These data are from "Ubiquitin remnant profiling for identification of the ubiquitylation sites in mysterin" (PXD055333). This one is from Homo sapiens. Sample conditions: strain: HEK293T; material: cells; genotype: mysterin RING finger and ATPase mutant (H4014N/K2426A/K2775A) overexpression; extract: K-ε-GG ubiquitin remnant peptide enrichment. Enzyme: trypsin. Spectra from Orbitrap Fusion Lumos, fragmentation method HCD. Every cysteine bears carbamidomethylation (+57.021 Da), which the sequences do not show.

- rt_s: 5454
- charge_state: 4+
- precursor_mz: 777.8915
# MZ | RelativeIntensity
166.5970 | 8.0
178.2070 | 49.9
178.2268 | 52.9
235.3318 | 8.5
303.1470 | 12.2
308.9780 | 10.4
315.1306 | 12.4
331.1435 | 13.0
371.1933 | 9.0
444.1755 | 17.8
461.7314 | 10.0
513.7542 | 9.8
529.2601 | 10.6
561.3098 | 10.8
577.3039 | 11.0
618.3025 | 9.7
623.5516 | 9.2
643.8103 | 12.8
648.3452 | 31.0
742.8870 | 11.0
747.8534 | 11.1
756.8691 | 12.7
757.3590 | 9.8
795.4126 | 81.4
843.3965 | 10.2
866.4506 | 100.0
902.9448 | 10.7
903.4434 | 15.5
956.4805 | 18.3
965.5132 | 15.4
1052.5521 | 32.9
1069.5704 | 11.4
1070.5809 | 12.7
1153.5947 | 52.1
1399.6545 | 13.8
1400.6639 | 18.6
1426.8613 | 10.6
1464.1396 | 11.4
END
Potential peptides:
1. ADQELLLYSHDNIICGITSVAFSK(gg)SGR: highly likely
Modifications: a diglycine remnant of ubiquitin on K24; Molecular formula: C134H214N38O45S; Calculated mass: 3107.5346 Da; Explained intensity: 56%; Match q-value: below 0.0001; Organism: Homo sapiens; Residues whose order the peaks leave open: A1-Q3, L5-N12, I14-I17, K24-R27
Assignments:
561.3098  y4
648.3452  y5
795.4126  y6
866.4506  y7
965.5132  y8
1052.5521  y9
1153.5947  y10
577.3039  y10++
315.1306  b3
444.1755  b4
1399.6545  b12
756.8691  b13++
331.1435  int(ICG)
371.1933  int(QEL)
1400.6639  b12 13C